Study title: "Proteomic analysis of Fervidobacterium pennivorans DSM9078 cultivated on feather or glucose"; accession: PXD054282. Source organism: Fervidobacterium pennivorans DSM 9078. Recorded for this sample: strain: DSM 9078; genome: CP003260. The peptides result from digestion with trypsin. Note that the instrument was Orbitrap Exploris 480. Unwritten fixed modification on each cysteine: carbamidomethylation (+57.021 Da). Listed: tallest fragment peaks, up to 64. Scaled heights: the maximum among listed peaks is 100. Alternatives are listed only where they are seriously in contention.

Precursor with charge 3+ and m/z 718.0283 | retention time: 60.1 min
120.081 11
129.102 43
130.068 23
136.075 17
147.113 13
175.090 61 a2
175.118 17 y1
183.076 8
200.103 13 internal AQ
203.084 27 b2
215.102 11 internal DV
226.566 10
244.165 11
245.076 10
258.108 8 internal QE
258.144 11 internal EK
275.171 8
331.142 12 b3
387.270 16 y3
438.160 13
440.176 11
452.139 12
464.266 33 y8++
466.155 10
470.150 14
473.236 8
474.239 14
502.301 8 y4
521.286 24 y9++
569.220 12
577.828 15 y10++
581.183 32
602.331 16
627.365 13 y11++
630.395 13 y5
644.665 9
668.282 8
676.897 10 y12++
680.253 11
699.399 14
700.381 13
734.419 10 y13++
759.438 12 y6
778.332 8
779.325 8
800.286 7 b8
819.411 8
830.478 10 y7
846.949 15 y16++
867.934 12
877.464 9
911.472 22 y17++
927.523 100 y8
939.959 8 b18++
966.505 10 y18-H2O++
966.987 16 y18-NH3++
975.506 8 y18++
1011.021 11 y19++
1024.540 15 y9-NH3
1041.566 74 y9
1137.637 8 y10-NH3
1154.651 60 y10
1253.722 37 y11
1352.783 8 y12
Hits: {"MAQEN[-17.0265]GADVVINPAEKDLVR": "leaning"}